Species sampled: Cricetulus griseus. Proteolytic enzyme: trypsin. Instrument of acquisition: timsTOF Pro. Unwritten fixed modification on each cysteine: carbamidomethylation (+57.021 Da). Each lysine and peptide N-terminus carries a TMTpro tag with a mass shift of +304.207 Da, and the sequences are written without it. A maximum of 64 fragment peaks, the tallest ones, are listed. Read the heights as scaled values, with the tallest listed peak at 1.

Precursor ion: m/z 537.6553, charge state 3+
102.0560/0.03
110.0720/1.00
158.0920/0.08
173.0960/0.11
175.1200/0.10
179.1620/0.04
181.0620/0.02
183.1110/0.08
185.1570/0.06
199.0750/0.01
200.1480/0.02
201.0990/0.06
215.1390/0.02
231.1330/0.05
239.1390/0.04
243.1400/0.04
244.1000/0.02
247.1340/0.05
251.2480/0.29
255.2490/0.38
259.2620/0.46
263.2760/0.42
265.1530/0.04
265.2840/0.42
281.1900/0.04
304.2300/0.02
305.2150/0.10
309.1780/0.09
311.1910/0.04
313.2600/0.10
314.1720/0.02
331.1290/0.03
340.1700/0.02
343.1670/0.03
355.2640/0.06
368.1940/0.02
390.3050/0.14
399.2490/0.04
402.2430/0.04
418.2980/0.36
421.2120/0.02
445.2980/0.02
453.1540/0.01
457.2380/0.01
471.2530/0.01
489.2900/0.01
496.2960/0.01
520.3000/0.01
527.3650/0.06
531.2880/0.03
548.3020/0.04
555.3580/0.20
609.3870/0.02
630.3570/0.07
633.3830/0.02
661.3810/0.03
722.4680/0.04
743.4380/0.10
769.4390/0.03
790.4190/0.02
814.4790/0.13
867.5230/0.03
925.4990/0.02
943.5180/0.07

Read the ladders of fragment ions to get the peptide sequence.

The 3+ precursor ion, m/z 537.6553, has neutral mass 1609.944 Da.

y series from the C-terminal end, starting value H2O + H+ (19.018):
y1 175.1200: +156.1022 = R
y3 402.2430: +227.1230 = a mass that would fit A + R, or L/I + N, or Q + V
y4 531.2880: +129.0450 = E
y5 630.3570: +99.0690 = V
y6 743.4380: +113.0810 = L/I
y7 814.4790: +71.0410 = A
y8 943.5180: +129.0390 = E
Delta (MH+ - last y): 667.43 = a stretch of undetermined residues

b ladder as read from the N-terminus, with a proton (1.007) as the base:
b1 418.2980: +417.2907 = L/I with the terminal +304.21
b2 555.3580: +137.0600 = H

Across the two ladders, b 555.3580 to the complement of y 943.5180: 113.08 = L/I

These singly charged ions give only part of the sequence: LHLEALVE<227.1230>R. L stands for leucine or isoleucine, which have the same mass.

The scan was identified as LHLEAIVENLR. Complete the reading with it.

227.1230 Da is NL, whose residues add up to 227.127.
The whole peptide comes to 1609.948 Da, against 1609.944 measured.

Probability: 99%
Peak annotations: 175.1200 [y1], 402.2430 [y3], 531.2880 [y4], 630.3570 [y5], 743.4380 [y6], 814.4790 [y7], 943.5180 [y8], 418.2980 [b1], 555.3580 [b2], 399.2490 [b4^2+], 158.0920 [y1-NH3], 925.4990 [y8-H2O], 520.3000 [y9-NH3^2+], 390.3050 [a1], 527.3650 [a2], 314.1720 [internal-LEA], 102.0560 [imm E], 110.0720 [imm H], 305.2150 [whole tag]